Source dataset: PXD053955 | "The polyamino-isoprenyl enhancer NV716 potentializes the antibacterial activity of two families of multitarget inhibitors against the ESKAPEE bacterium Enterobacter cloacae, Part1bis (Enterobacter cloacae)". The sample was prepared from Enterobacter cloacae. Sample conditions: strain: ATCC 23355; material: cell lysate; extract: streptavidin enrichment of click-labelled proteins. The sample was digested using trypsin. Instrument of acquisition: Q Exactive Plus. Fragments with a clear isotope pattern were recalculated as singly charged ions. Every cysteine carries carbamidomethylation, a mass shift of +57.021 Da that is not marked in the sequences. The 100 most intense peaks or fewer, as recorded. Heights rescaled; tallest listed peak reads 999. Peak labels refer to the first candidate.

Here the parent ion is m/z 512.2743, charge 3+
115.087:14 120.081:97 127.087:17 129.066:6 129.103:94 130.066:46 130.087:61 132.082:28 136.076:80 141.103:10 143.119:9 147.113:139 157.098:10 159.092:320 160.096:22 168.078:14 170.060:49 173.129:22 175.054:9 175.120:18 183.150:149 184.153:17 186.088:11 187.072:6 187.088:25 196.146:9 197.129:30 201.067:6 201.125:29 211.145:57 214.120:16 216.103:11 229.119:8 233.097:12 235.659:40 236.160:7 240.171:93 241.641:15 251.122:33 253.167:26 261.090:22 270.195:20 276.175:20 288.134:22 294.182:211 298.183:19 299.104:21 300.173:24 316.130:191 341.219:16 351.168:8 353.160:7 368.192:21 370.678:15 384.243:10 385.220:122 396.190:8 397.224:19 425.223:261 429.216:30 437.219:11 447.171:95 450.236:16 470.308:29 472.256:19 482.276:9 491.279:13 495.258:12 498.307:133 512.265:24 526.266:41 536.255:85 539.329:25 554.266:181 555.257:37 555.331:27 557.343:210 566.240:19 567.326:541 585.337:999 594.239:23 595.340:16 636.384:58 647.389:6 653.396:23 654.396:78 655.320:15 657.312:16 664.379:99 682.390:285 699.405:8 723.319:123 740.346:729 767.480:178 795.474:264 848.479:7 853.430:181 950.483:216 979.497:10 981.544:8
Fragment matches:
120.081	immonium F
127.087	b2-NH3 2+
129.103	y1-H2O
130.087	y1-NH3
147.113	y1
159.092	immonium W
160.096	immonium W isotope
173.129	internal-LS-CO
183.150	internal-PL-CO
184.153	internal-PL-CO isotope
201.125	internal-LS
211.145	internal-PL
229.119	internal-DL
233.097	internal-EM-CO
253.167	b2-NH3
261.090	internal-EM
270.195	b2
288.134	internal-WE-CO
294.182	y2
300.173	internal-LW
316.130	internal-WE
368.192	b3-NH3
370.678	y5 2+
385.220	b3
397.224	internal-PLW
425.223	y3
429.216	internal-LWE
447.171	internal-WEM
470.308	a4
472.256	internal-RDLS
482.276	b8-H2O 2+
491.279	b8 2+
498.307	b4
526.266	internal-PLWE
536.255	y4-H2O
554.266	y4
557.343	a5
567.326	b5-H2O
585.337	b5
594.239	internal-WEMF
654.396	a6
657.312	internal-PLWEM
664.379	b6-H2O
682.390	b6
723.319	y5-NH3
740.346	y5
767.480	a7
795.474	b7
853.430	y6
950.483	y7
ID: LRDLSPLWEMFK (prob. 99%)
Precursor error: -0.2 ppm | Backbone bonds with an ion: 10 of 11 | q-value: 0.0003 | Taxon: Enterobacter cloacae | Measured neutral mass: 1533.801 Da | Residues whose order the peaks leave open: L1-R2